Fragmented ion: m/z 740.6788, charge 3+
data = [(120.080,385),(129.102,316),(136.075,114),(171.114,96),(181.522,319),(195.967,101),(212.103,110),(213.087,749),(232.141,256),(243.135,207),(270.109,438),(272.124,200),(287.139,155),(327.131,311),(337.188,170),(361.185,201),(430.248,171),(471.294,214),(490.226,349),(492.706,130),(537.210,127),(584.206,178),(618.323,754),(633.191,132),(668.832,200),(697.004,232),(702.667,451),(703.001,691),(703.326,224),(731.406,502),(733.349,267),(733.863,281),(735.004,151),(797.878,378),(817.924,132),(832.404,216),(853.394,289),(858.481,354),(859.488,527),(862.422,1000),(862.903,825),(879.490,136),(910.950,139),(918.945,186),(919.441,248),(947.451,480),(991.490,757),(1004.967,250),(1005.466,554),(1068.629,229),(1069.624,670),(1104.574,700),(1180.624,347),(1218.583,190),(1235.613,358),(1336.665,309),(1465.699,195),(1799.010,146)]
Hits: {"GGPDGLEEETMLEMLKEEGR": "secure"}
Formula: C91H150N24O36S2
Calculated monoisotopic mass: 2219.0086 Da
Mass error: +2.7 ppm
Share of listed intensity explained: 51%
Source protein: Transcription factor E(Y)2 (TGME49_212860, S8GRG7)
Position in protein: 289-308
Organism: Toxoplasma gondii
Neutral mass: 2219.015 Da
Order taken from the database: L6-E7, E13-M14, G19-R20
Fragment annotation: [(991.49, "y8"), (618.32, "y5"), (1104.57, "y9"), (703.00, "y18^3 isotope"), (1005.47, "y17^2 isotope"), (731.41, "y6"), (947.45, "y16^2"), (702.67, "y18^3"), (270.11, "int(GPD)"), (797.88, "y13^2"), (1235.61, "y10"), (490.23, "y4"), (327.13, "b4"), (1336.67, "y11"), (853.39, "y14-H2O^2"), (733.35, "y12^2"), (232.14, "y2"), (1004.97, "y17^2"), (919.44, "y15^2 isotope"), (361.19, "y3"), (668.83, "y11^2"), (1465.70, "y12"), (1218.58, "y10-NH3"), (918.95, "y15^2"), (735.00, "precursor-NH3^3"), (212.10, "b3")]

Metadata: Material from Toxoplasma gondii ME49 was analysed. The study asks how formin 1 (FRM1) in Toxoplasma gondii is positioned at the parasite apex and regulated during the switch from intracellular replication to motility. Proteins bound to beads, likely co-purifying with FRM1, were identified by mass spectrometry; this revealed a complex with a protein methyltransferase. Experimental condition: strain: ME49; extract: in-gel tryptic digest. Cleaved with trypsin. Spectra were acquired on Orbitrap Eclipse.